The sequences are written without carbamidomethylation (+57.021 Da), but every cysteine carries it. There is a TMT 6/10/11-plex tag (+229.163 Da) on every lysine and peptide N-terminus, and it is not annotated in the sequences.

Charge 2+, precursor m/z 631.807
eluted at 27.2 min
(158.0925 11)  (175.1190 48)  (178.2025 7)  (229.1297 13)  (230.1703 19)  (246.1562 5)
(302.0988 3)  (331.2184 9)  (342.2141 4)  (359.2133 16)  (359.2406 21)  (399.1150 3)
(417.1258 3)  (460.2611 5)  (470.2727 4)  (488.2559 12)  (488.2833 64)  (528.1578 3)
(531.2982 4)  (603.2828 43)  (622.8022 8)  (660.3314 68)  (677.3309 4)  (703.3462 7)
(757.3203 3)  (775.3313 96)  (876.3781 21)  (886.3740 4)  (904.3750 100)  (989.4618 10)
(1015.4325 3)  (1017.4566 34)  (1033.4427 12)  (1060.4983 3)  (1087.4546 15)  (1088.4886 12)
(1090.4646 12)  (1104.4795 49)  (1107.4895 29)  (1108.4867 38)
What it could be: {"EEDGDELAR": "99%"}
Matched intensity: 77% | Backbone bonds with an ion: 7 of 8 | Organism: Mus musculus | Measured neutral mass: 1261.599 Da
Peak labels:
175.1190 y1 +R
246.1562 y2 +A
359.2406 y3 +L
488.2833 y4 +E
660.3314 y6 +GD
359.2133 b1 +E
488.2559 b2 +E
603.2828 b3 +D
775.3313 b5 +GD
904.3750 b6 +E
1017.4566 b7 +L
1088.4886 b8 +A
158.0925 y1-NH3
229.1297 y2-NH3
342.2141 y3-NH3
470.2727 y4-H2O
757.3203 b5-H2O
331.2184 a1
460.2611 a2
876.3781 a6
989.4618 a7
1060.4983 a8
622.8022 parent-H2O(2+)
302.0988 int(EDG)
417.1258 int(EDGD)
230.1703 tag ion

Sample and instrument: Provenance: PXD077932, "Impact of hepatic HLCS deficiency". In terms of species, the sample is from Mus musculus. The sample: run type: fraction series; material: liver; genotype: Hlcs floxed; time: 24 h fasted; tmt mix: eGFP-injected control and iCre-injected Hlcs liver knockout; fraction: 13. Proteolytic enzyme: trypsin. Precursors were fragmented using HCD; instrument: Orbitrap Fusion Lumos.